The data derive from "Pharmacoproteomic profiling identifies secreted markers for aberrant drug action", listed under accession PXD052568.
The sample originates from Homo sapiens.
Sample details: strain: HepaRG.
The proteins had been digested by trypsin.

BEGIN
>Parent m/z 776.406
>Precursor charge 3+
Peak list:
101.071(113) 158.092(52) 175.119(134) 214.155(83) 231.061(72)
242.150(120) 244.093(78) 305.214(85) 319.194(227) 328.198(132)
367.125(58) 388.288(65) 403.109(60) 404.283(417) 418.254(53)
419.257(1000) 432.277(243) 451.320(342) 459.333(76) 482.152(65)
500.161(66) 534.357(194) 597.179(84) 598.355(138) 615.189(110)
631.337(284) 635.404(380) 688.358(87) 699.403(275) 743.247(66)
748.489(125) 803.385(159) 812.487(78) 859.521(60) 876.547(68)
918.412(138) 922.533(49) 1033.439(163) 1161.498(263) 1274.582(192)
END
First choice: [TMTpro]-NPDGDDDQLIQITM[Oxidation]K[TMTpro] [very high]
Mods: a TMTpro tag on the N-terminus, oxidation on M14 and a TMTpro tag on K15
Theoretical neutral mass: 2326.1972 Da
Matched intensity: 73%
Cleavages seen: 12 of 14
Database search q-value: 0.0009
Protein: Microsomal triglyceride transfer protein large subunit (MTTP, P55157)
Measured neutral mass: 2326.196 Da
Annotation: 419.257 is b1, 635.404 is y3-64, 451.320 is y1, 631.337 is b3, 699.403 is y3, 1161.498 is b8, 534.357 is y2-64, 1274.582 is b9, 1033.439 is b7, 803.385 is b5, 918.412 is b6, 598.355 is y2, 748.489 is y4-64, 242.150 is internal QL, 101.071 is Q immonium, 615.189 is internal PDGDDD, 688.358 is b4, 305.214 is tag ion, 214.155 is internal QL-28, 812.487 is y4, 244.093 is internal DQ, 231.061 is internal DD, 876.547 is y5-64, 500.161 is internal PDGDD, 403.109 is internal DGDD, 922.533 is y5-18